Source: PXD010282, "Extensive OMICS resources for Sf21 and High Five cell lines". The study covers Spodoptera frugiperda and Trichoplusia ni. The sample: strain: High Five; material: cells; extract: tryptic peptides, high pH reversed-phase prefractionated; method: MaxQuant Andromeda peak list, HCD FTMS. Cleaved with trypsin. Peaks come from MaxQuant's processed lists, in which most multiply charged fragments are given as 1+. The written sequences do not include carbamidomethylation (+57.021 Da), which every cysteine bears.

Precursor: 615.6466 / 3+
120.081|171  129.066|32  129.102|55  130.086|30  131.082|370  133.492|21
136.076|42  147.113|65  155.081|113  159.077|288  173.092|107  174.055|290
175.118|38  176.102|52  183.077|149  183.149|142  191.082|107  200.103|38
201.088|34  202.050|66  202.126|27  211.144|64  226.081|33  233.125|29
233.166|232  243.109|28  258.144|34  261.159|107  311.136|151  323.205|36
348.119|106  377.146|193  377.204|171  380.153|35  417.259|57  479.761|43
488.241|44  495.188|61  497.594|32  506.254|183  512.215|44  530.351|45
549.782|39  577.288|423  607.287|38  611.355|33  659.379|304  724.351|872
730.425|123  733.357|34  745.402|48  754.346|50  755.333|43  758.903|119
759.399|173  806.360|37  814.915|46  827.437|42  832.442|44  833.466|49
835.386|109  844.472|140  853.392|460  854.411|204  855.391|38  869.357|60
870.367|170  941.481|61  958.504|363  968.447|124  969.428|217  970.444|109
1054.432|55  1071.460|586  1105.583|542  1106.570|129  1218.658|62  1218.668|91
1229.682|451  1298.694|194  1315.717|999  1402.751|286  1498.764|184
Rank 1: EAQNSPLFNNAEINRK
How sure: 99%
Other possibilities: -
Modifications: none | Calculated mass: 1843.9177 Da | Error: +0.2 ppm | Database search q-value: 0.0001 | Organism: Trichoplusia ni | Measured neutral mass: 1843.918 Da | Stretches of unproven order: E1-A2, N14-R15
Labelled peaks:
ion	m/z
y1	147.11
y3	417.26
y4	530.35
y5	659.38
y6	730.43
y7	844.47
y8	958.50
y8++	479.76
y9	1105.58
y10	1218.66
y11	1315.72
y12	1402.75
y13++	758.90
b2	201.09
y1-H2O	129.10
y1-NH3	130.09
y7-NH3	827.44
y8-NH3	941.48
y11-NH3	1298.69
y13-H2O	1498.76
b2-H2O	183.08
b3-H2O	311.14
b5-H2O	512.22
a2	173.09
immonium F	120.08
y13++ iso1	759.40